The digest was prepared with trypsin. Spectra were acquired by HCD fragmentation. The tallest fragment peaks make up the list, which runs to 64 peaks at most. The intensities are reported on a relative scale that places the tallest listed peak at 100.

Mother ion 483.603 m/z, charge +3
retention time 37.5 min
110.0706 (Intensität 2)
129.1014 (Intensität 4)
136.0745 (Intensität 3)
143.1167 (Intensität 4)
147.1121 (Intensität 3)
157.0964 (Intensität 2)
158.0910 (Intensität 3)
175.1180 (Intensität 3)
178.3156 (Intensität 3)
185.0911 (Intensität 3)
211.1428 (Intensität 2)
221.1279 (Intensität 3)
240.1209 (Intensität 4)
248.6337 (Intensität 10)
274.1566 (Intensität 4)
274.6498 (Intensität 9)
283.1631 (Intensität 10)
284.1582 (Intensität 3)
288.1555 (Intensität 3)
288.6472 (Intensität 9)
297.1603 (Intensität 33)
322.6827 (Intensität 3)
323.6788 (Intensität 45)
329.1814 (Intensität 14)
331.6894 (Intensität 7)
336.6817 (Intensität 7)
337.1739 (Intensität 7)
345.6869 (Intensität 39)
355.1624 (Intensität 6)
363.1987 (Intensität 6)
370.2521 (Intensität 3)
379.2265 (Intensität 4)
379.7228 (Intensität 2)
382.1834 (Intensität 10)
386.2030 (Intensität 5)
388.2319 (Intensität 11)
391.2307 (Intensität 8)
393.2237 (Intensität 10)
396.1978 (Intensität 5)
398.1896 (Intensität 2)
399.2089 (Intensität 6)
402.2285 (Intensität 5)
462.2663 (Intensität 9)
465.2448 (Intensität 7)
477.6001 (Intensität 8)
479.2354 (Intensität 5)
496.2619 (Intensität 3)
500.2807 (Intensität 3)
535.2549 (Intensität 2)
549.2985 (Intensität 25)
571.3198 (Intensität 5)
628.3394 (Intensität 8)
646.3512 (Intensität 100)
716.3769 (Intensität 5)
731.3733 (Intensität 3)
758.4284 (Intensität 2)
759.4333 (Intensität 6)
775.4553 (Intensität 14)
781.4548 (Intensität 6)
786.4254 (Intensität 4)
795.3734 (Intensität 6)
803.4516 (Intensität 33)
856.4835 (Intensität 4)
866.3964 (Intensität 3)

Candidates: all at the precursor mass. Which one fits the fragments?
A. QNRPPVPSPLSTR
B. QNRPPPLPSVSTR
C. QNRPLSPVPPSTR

B. Matching the b and y ions to the spectrum gives 7 for A, 15 for B and 5 for C.

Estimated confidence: secure, 99%
What each peak is:
mz,ion
646.3512,y6
323.6788,y6 2+
345.6869,b6 2+
803.4516,b7
297.1603,b5 2+
549.2985,y5
775.4553,a7
382.1834,b3-NH3
248.6337,b4 2+
393.2237,b7-H2O 2+
288.6472,b5-NH3 2+
462.2663,y4
477.6001,parent-H2O 3+
628.3394,y6-H2O
336.6817,b6-H2O 2+
337.1739,b6-NH3 2+
363.1987,y3
759.4333,y7
399.2089,b3
479.2354,b4-NH3
402.2285,b7 2+
856.4835,y8
786.4254,b7-NH3
240.1209,b4-NH3 2+
288.1555,b5-H2O 2+
185.0911,internal PS
175.1180,y1
284.1582,internal PSV
158.0910,y1-NH3
496.2619,b4
211.1428,internal PL
157.0964,internal PS-CO